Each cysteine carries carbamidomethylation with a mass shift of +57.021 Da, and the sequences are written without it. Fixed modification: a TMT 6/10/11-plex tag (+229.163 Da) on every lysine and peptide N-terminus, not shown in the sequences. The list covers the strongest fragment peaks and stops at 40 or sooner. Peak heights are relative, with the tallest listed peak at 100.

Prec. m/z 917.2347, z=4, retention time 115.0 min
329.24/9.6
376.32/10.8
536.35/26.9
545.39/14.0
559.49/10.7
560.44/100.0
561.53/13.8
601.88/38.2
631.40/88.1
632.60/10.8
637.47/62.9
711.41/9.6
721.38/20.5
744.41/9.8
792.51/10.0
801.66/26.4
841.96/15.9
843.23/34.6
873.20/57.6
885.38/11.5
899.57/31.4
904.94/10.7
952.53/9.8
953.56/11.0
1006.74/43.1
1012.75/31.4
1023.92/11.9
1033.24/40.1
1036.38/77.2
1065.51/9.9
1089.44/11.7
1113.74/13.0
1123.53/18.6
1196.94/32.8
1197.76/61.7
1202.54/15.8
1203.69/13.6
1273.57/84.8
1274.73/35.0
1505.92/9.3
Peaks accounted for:
376.32	y1
545.39	b8(2+)
560.44	y3
561.53	y3 iso1
601.88	b9(2+)
631.40	y4
632.60	y4 iso1
637.47	b10(2+)
721.38	b12(2+)
744.41	y5
792.51	y14(2+)
885.38	b15(2+)
899.57	y7-NH3
1033.24	y19(2+)
1089.44	b8
1196.94	y22(2+)
1202.54	b9
1203.69	b9 iso1
1273.57	b10
1274.73	b10 iso1
Rank 1: AECPDSTVLAPACPAPSEVTISPAVATIAPSK, probability 90%
Formula: C154[13C]8H267N37[15N]2O52S2
Calculated monoisotopic mass: 3664.9098 Da
Intensity explained: 57%
Protein: Serine/threonine-protein phosphatase 6 regulatory subunit 2 (Ppp6r2, Q8R3Q2)
Location: 833-864
Observed mass: 3664.910 Da
Stretches of unproven order: A1-V8, P11-A12, P14-A15, P16-E18, V19-T27, P30-S31

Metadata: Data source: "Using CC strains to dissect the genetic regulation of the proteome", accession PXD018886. This sample is of Mus musculus origin. Liver lysed in urea/EPPS, reduced, alkylated, Lys-C/trypsin digested, TMT11plex labelled with pooled reference channel, basic pH reversed-phase fractionation (12 of 24 fractions), nanoLC on Accucore C18, Orbitrap Fusion Lumos SPS-MS3. Recorded for this sample: material: liver; strain: Collaborative Cross inbred strains (mixed); mixed: 10 Collaborative Cross mice of both sexes plus pooled reference channel. Proteins were cut into peptides with trypsin. Acquisition: CID on Orbitrap Fusion Lumos. Fragment masses are of low resolution, good to about 0.5 m/z.